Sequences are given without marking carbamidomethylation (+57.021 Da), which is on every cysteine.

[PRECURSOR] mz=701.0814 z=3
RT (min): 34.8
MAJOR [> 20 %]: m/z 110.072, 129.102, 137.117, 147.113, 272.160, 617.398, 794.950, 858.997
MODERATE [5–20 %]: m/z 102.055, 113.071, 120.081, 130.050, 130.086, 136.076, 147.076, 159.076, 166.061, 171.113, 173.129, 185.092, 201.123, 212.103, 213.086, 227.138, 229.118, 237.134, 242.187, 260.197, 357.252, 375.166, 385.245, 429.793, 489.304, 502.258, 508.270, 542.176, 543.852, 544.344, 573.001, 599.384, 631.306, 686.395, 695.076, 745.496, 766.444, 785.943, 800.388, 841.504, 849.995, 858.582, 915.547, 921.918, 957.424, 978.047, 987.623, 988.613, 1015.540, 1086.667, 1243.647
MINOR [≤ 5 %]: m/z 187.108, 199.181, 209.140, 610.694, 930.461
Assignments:
* 147.113 = y1 +K
* 260.197 = y2 +L
* 489.304 = y5 +GAT
* 617.398 = y6 +K
* 745.496 = y7 +K
* 858.582 = y8 +L
* 429.793 = y8 2+
* 987.623 = y9 +E
* 543.852 = y10 2+ +V
* 766.444 = y15 2+
* 794.950 = y16 2+ +G
* 858.997 = y17 2+ +K
* 915.547 = y18 2+ +I
* 610.694 = y18 3+
* 159.076 = b2 +TG
* 272.160 = b3 +L
* 385.245 = b4 +I
* 1015.540 = b11
* 508.270 = b11 2+
* 1243.647 = b13 +VE
* 129.102 = y1-H2O
* 130.086 = y1-NH3
* 242.187 = y2-H2O
* 599.384 = y6-H2O
* 785.943 = y16-H2O 2+
* 849.995 = y17-H2O 2+
* 357.252 = a4
* 695.076 = precursor-H2O 3+
* 171.113 = int(GL)
* 201.123 = int(EV-CO)
* 229.118 = int(EV)
* 102.055 = imm. E
Proposed peptide: TGLIKGSGTAEVELKKGATLK [confident, 99%]
PTMs: none; Molecular formula: C92H165N25O30; Calculated monoisotopic mass: 2100.2154 Da; Precursor mass error: +3.3 ppm; Backbone bonds with an ion: 13 of 20; Order not shown by the fragments: T1-G2, S7-E11, G17-T19

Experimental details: Organism(s): Homo sapiens. Conditions of this sample: material: cell lysate; method: SILAC, Q Exactive; silac pair: MCF-10A vs MCF-7. The proteins were cleaved with trypsin. The technique used to fragment the peptides was HCD.